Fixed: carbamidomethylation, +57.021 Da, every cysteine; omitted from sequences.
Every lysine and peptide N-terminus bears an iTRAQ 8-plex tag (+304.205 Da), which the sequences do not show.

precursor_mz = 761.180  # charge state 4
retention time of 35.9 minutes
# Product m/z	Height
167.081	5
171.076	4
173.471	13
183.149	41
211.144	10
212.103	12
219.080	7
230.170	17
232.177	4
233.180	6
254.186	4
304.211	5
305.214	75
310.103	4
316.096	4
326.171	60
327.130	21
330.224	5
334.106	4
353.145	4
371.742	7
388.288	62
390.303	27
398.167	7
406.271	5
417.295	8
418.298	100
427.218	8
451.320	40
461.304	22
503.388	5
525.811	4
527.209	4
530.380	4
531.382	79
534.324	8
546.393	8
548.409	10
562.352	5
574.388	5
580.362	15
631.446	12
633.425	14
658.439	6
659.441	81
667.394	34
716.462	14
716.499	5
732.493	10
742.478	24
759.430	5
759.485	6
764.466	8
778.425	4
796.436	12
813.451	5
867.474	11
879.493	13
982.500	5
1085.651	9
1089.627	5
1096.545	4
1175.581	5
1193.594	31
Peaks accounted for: 451.320 is y1 +K, 580.362 is y2 +E, 667.394 is y3 +S, 796.436 is y4 +E, 867.474 is y5 +A, 982.500 is y6 +D, 1096.545 is y7 +N, 1193.594 is y8 +P, 813.451 is y9 2+ +K, 418.298 is b1 +L, 531.382 is b2 +L, 659.441 is b3 +Q, 1085.651 is b7, 562.352 is y2-H2O, 778.425 is y4-H2O, 1175.581 is y8-H2O, 742.478 is b4-H2O, 390.303 is a1, 503.388 is a2, 631.446 is a3, 183.149 is internal-PI-CO, 211.144 is internal-PI, 212.103 is internal-PN, 219.080 is internal-MS, 316.096 is internal-DMS-H2O, 326.171 is internal-PID, 327.130 is internal-PND, 334.106 is internal-DMS, 398.167 is internal-PNDA, 427.218 is internal-TPID, 527.209 is internal-PNDAE, 546.393 is internal-LK, 633.425 is internal-SLK, 759.430 is internal-KPND, 764.466 is internal-MSLK, 305.214 is whole tag
First choice: LLQTPIDMSLKPNDAESEK
Est. probability: 99%
Could also be: nothing close
PTMs: only the fixed ones; Theoretical neutral mass: 3040.6883 Da; Explained intensity: 75%; Bonds covered: 13 of 18; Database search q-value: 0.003; Organism: Saccharomyces cerevisiae; Neutral mass: 3040.691 Da; Order not shown by the fragments: T4-D7, M8-L10

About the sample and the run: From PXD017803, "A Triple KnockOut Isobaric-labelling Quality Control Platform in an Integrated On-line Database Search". The sample was prepared from Saccharomyces cerevisiae. The digestion used trypsin. The fragmentation method was HCD.